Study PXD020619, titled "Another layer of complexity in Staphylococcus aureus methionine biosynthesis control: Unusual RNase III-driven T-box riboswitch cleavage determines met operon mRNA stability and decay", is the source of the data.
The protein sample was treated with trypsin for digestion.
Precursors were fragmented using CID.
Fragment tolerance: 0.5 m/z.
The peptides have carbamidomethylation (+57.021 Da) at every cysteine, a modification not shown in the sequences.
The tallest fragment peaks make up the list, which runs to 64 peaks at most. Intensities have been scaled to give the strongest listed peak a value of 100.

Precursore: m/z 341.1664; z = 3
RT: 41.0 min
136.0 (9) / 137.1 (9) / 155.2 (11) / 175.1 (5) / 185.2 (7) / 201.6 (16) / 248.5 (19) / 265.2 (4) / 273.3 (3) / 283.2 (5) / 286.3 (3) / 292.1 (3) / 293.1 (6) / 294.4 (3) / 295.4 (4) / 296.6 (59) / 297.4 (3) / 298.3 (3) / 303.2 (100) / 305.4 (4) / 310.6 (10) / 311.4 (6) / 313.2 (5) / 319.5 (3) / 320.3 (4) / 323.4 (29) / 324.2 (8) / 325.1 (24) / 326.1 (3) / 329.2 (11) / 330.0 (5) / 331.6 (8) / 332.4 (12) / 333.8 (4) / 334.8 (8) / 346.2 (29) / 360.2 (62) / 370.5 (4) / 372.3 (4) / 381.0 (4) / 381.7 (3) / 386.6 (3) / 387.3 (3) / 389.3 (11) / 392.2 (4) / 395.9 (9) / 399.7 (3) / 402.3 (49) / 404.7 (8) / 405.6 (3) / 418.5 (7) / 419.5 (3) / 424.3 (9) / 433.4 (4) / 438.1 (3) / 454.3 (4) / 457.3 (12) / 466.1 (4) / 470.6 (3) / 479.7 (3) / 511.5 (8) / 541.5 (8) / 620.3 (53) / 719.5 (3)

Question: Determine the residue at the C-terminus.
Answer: R, that is, arginine.

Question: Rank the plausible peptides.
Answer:
* DHGFYVQR, probability 99%

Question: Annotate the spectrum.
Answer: 136.0 Imm-Y, 175.1 y1, 201.6 y3++, 303.2 y2, 310.6 b5++, 360.2 b6++, 402.3 y3, 424.3 b7++, 457.3 b4, 620.3 b5, 719.5 b6

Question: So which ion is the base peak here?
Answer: The peak at m/z 303.2 belongs to y2, i.e. the last 2 residues (QR), charge 1+.

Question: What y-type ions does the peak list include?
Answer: y1, y2 and y3.

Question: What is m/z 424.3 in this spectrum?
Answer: It is b7++ at m/z 424.3: the first 7 residues (DHGFYVQ), charge 2+.

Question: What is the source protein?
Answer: Uncharacterized protein (NWMN_0347, A0A0H3K6W6), residues 48 to 55.